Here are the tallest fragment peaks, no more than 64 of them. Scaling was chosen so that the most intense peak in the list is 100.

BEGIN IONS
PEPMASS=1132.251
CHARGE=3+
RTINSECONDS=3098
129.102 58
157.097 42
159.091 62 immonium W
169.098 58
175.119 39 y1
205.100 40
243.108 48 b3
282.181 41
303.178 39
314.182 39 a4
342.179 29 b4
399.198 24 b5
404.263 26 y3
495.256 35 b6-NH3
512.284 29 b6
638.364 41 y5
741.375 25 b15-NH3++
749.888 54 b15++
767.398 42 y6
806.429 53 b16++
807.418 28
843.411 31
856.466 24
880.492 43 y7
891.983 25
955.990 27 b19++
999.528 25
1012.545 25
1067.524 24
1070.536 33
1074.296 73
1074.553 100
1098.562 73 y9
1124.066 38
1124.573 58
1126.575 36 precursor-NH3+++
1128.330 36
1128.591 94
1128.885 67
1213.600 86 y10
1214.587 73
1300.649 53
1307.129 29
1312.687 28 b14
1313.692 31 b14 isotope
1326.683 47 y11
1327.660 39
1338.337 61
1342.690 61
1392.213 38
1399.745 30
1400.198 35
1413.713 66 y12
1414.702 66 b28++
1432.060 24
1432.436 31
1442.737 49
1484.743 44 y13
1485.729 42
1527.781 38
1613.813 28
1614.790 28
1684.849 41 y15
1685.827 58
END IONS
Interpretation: AGNVGLTVAKTDGQWLVAEASLDSMLEAYTKR (99%)
Mods: none
Elemental formula: C148H240N40O49S
Monoisotopic mass: 3393.7239 Da
Share of listed intensity explained: 40%
Order not shown by the fragments: A1-N3, T7-Q14, A18-E19, S24-M25, T30-K31

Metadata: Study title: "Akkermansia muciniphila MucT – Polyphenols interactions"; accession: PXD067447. This one is from Akkermansia muciniphila ATCC BAA-835. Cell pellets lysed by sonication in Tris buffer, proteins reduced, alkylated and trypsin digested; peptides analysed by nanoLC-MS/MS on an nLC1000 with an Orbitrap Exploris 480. Sample conditions: strain: MucT (ATCC BAA-835); material: cells; medium: basal medium; treatment: vehicle control; time: 21 h. Protein cleavage by trypsin. Instrument and fragmentation method: Orbitrap Exploris 480, HCD.